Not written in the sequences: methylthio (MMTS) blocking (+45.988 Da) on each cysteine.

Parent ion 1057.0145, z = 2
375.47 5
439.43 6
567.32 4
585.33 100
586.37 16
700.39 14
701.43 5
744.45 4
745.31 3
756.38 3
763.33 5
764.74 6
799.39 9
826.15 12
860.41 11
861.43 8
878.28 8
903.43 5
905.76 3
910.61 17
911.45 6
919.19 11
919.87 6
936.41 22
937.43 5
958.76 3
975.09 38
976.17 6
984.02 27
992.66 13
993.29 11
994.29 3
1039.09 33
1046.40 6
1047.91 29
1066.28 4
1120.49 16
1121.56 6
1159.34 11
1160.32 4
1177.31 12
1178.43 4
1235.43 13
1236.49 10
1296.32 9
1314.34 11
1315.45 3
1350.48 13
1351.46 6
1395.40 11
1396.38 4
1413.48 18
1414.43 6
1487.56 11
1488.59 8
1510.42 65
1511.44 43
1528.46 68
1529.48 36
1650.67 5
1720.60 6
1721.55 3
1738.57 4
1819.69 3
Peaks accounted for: 585.33 (y5) | 700.39 (y6 +D) | 799.39 (y7 +V) | 936.41 (y8 +H) | 1120.49 (y10 +AL) | 1235.43 (y11 +D) | 1350.48 (y12 +D) | 1487.56 (y13 +H) | 744.45 (y13^2) | 1650.67 (y14 +Y) | 826.15 (y14^2) | 992.66 (y17^2 +YGL) | 763.33 (b6) | 878.28 (b7 +D) | 993.29 (b8 +D) | 1177.31 (b10 +AL) | 1314.34 (b11 +H) | 1413.48 (b12 +V) | 1528.46 (b13 +D) | 764.74 (b13^2) | 1738.57 (b15 +PI) | 567.32 (y5-H2O) | 1046.40 (b9-H2O) | 1159.34 (b10-H2O) | 1296.32 (b11-H2O) | 1395.40 (b12-H2O) | 1510.42 (b13-H2O) | 1720.60 (b15-H2O) | 1819.69 (b16-H2O) | 919.19 (y8-NH3 or b16^2) | 975.09 (b8-H2O or b17-H2O^2) | 1047.91 (p-H2O^2) | 586.37 (y5 isotope) | 701.43 (y6 isotope) | 937.43 (y8 isotope) | 994.29 (b8 isotope) | 1121.56 (y10 isotope) | 1160.32 (b10-H2O isotope) | 1178.43 (b10 isotope) | 1236.49 (y11 isotope) | 1315.45 (b11 isotope) | 1351.46 (y12 isotope) | 1396.38 (b12-H2O isotope) | 1414.43 (b12 isotope) | 1488.59 (y13 isotope) | 1511.44 (b13-H2O isotope) | 1529.48 (b13 isotope) | 1721.55 (b15-H2O isotope)
Peptide candidates:
1. EYGLYHDDALHVDPIVEK: 99%
Formula: C96H141N23O31 | Share of listed intensity explained: 83% | Backbone bonds with an ion: 11 of 17 | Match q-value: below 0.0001 | Organism: Bemisia tabaci | Precursor neutral mass: 2112.014 Da | Order not shown by the fragments: Y2-L4, A9-L10, P14-I15, V16-K18

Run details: Biological source: Bemisia tabaci. The sample: material: whole adult insects; medium: cotton seedlings. Enzyme: trypsin. The experiment used LTQ Orbitrap Velos as its mass spectrometer. Fragments were measured at unit resolution, so match them within 0.5 m/z.